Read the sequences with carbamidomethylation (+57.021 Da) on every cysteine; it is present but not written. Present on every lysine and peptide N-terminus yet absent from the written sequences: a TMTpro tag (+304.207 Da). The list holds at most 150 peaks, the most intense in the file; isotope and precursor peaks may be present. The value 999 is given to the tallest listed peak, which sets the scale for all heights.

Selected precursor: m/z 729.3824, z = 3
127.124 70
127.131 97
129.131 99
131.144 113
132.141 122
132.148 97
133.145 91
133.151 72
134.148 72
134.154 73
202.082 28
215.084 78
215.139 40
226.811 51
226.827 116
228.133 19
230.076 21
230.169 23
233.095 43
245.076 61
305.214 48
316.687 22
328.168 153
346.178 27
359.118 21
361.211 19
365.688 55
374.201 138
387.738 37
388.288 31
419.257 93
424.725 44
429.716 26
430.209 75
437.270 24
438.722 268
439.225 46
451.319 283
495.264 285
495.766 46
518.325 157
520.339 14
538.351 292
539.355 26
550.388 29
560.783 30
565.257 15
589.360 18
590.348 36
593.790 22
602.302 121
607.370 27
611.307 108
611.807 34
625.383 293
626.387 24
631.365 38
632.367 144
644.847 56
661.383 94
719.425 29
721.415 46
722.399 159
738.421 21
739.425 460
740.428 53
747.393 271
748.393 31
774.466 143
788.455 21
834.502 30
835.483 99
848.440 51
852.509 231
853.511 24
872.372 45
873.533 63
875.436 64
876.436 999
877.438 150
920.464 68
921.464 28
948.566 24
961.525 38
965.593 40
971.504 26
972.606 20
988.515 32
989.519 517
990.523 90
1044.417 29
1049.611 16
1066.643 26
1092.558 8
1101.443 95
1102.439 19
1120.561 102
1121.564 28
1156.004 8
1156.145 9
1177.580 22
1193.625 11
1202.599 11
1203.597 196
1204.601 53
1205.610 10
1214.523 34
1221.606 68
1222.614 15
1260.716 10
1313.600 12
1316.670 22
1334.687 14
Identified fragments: 774.466 b5+ | 132.141 reporter | 131.144 reporter | 129.131 reporter | 127.131 reporter | 132.148 reporter | 1101.443 y11+ | 661.383 b4+ | 133.145 reporter | 134.154 reporter | 133.151 reporter | 134.148 reporter | 127.124 reporter | 873.533 b6+ | 305.214 intact tag | 872.372 y8+ | 590.348 b3+ | 1214.523 y12+ | 1044.417 y10+ | 972.606 b7+ | 1102.439 y11+ 13C | 565.257 y5+ | 1313.600 y13+
Ranking:
1. GIDALVVIGGDGSYMGAMR [0.90]
Modifications: only the fixed ones
Formula: C88[13C]7H157N23[15N]2O29S2
Calculated mass: 2185.1196 Da
Explained intensity: 17%
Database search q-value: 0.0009
Precursor neutral mass: 2185.125 Da
Residues whose order the peaks leave open: G1-D3, G10-D11, G12-Y14, M15-R19
Probably mixed in: NVNDELMTLLNSSK, charge 3, m/z 729.40; its peaks: 451.319 y1+ | 518.325 b2+ | 538.351 y2+ | 625.383 y3+ | 632.367 b3+ | 739.425 y4+ | 747.393 b4+ | 852.509 y5+ | 876.436 b5+ | 965.593 y6+ | 989.519 b6+ | 1066.643 y7+ | 1120.561 b7+ | 1221.606 b8+ | 1334.687 b9+

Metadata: Protein digestion was performed with trypsin. Spectrometer: Orbitrap Fusion Lumos.